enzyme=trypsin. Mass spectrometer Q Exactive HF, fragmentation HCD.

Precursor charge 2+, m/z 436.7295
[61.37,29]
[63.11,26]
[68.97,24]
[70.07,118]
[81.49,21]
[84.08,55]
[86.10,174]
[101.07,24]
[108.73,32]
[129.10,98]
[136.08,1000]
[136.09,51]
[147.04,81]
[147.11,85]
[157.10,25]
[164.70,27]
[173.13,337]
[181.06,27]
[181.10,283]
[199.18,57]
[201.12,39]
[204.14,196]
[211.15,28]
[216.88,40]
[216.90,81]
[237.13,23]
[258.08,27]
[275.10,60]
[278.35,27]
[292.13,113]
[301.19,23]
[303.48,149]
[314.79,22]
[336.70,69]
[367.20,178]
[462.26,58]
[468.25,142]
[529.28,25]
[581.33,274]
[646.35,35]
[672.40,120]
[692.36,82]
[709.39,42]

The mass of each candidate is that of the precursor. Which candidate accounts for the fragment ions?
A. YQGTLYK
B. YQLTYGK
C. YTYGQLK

Answer: B

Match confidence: 99%
Ion assignments: 84.08 (K-17 immonium) | 86.10 (L/I immonium) | 101.07 (Q immonium) | 129.10 (y1-18) | 136.08 (Y immonium) | 147.11 (y1) | 204.14 (y2) | 275.10 (b2-17) | 292.13 (b2) | 367.20 (y3) | 468.25 (y4) | 581.33 (y5) | 692.36 (y6-17) | 709.39 (y6)